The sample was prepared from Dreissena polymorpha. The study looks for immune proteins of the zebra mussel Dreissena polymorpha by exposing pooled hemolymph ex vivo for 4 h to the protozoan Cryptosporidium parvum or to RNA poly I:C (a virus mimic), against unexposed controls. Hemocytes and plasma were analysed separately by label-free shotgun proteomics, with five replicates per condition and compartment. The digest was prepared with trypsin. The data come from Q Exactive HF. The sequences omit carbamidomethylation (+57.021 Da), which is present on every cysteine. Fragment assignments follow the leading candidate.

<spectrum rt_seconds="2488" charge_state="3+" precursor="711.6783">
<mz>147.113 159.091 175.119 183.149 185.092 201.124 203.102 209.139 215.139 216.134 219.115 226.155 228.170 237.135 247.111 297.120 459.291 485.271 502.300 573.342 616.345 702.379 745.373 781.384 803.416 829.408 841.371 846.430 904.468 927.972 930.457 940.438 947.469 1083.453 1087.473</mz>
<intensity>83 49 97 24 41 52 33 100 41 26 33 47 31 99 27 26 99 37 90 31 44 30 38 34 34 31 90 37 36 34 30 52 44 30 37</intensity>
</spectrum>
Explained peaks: 147.11 [y1 +K]; 502.30 [y4 +PSK[+43.0058]]; 616.35 [y5 +N]; 846.43 [y7 +TE]; 947.47 [y8 +T]; 228.17 [b2 +VK]; 841.37 [b7]; 940.44 [b8 +V]; 1087.47 [b9 +M[+15.9949]]; 485.27 [y4-NH3]; 829.41 [y7-NH3]; 930.46 [y8-NH3]
Best match: VKYGYDDVM[+15.9949]VTTENPSK[+43.0058]K (prob. 90%)
PTMs: oxidation on M9 and carbamylation on K17 | Theoretical neutral mass: 2132.0096 Da | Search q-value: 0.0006 | Protein: Vitellogenin domain-containing protein (DPMN_192633, A0A9D4BFA6) | Protein positions: 961-978 | Neutral mass: 2132.013 Da | Residues whose order the peaks leave open: V1-K2, Y3-D7, T12-E13, P15-K17